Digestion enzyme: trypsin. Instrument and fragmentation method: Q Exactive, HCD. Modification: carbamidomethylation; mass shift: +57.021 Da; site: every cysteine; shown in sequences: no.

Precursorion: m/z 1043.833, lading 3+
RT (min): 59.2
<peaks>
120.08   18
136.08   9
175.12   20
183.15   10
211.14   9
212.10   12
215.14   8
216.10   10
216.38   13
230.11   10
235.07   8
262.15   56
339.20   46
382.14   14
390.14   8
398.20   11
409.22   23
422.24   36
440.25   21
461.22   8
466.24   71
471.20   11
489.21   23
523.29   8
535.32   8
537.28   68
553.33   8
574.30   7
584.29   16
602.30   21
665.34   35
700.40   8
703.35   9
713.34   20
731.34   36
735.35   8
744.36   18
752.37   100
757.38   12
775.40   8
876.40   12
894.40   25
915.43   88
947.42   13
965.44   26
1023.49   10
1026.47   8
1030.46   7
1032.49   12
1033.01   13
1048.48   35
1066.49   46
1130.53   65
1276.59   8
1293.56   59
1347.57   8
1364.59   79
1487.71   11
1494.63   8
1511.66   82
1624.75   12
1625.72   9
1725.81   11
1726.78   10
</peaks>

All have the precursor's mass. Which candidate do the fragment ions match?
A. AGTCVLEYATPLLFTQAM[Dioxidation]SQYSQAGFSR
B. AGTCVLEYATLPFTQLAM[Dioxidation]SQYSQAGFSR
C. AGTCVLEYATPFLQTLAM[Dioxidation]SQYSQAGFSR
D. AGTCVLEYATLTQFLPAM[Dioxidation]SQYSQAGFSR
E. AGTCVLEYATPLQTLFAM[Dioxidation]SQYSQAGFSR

It is E, AGTCVLEYATPLQTLFAM[Dioxidation]SQYSQAGFSR. The number of matched b and y ions is 20 for A, 20 for B, 20 for C, 20 for D and 23 for E.

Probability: 90%
Annotation: imm F 120.08; imm Y 136.08; y1 175.12; internal-PL-28 183.15; internal-PL 211.14; b3-18 212.10; internal-TL 215.14; internal-SQ 216.10; b3 230.11; internal-AM[Dioxidation] 235.07; y2 262.15; internal-PLQ 339.20; internal-FAM[Dioxidation] 382.14; b4 390.14; y3 409.22; internal-TPLQ 440.25; a5 461.22; y4 466.24; b5-18 471.20; b5 489.21; y5 537.28; internal-PLQTL 553.33; b6-18 584.29; b6 602.30; y6 665.34; internal-PLQTLF 700.40; a7 703.35; b7-18 713.34; b7 731.34; y7-17 735.35; y7 752.37; b8-18 876.40; b8 894.40; y8 915.43; b9 965.44; y18-18^2 1023.49; y9-17 1026.47; y18^2 1032.49; b10-18 1048.48; b10 1066.49; y10 1130.53; y11 1293.56; y12-17 1347.57; y12 1364.59; b14-18 1487.71; y13-17 1494.63; y13 1511.66; y14 1624.75; y15 1725.81